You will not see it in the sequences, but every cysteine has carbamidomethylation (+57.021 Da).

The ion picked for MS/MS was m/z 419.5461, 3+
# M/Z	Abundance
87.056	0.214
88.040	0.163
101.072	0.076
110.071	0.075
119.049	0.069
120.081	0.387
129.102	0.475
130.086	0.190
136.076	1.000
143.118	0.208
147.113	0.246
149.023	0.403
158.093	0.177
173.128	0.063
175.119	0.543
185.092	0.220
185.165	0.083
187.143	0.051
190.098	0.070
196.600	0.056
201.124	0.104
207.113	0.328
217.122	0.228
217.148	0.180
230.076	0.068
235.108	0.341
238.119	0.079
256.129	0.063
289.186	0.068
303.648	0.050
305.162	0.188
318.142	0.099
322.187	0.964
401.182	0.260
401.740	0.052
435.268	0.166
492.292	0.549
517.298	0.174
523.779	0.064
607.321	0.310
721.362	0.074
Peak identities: 87.056 = N immonium, 88.040 = D immonium, 120.081 = F immonium, 136.076 = Y immonium, 158.093 = y1-NH3, 173.128 = internal TV-CO, 175.119 = y1, 201.124 = internal TV, 207.113 = a2, 230.076 = internal ND, 235.108 = b2, 305.162 = y2-NH3, 318.142 = b3-H2O, 322.187 = y2, 435.268 = y3, 492.292 = y4, 607.321 = y5, 721.362 = y6
Leading candidate: YATTVNDGIFR
Probability: 0.99
Formula: C56H85N15O18
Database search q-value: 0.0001
Protein match: Formate acetyltransferase (pfl, Q59934)

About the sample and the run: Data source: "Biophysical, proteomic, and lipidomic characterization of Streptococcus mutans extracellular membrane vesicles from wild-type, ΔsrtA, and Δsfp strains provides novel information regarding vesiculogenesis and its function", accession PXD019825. Species sampled: Streptococcus mutans serotype C. Conditions of this sample: material: cytoplasmic membrane; medium: Terleckyj defined medium; genotype: srtA deletion. Proteolysis was carried out with trypsin. MS/MS acquired on Q Exactive HF.